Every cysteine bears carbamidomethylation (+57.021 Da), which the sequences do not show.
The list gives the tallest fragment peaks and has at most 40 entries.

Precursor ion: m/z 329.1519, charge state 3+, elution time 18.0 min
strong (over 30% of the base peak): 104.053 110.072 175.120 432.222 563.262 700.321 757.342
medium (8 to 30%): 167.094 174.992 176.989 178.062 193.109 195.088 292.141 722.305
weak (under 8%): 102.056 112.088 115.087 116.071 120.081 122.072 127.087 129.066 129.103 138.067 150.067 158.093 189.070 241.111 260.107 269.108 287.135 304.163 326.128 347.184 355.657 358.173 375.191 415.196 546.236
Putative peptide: MPGHMGAER [99%]
Mass error: +7.0 ppm
Share of listed intensity explained: 81%
Backbone bonds with an ion: 6 of 8
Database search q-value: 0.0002
From protein: Large ribosomal subunit protein uL3 (rplC, A0AA87NT12)
Residues: 158-166
Neutral mass: 984.434 Da
Order not shown by the fragments: M1-P2, G6-A7
Peak annotations: 175.120: y1+, 304.163: y2+, 432.222: y4+, 563.262: y5+, 700.321: y6+, 757.342: y7+, 158.093: y1-NH3+, 287.135: y2-NH3+, 358.173: y3-NH3+, 415.196: y4-NH3+, 546.236: y5-NH3+, 129.066: int. GA, 167.094: int. GH-CO, 189.070: int. MG, 195.088: int. GH, 241.111: int. HM-CO, 260.107: int. MGA, 269.108: int. HM, 292.141: int. PGH, 326.128: int. GHM, 102.056: E immonium, 104.053: M immonium, 110.072: H immonium, 112.088: R-NH3 immonium

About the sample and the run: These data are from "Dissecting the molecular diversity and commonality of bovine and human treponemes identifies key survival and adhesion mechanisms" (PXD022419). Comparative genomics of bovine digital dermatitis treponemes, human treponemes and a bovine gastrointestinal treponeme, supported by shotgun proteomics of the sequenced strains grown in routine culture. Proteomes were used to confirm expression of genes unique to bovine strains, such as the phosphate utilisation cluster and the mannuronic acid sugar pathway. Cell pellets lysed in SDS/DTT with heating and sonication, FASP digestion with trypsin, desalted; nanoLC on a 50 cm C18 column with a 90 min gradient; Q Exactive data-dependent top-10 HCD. Sample details: material: cell pellet. enzyme=trypsin. Acquired on Q Exactive.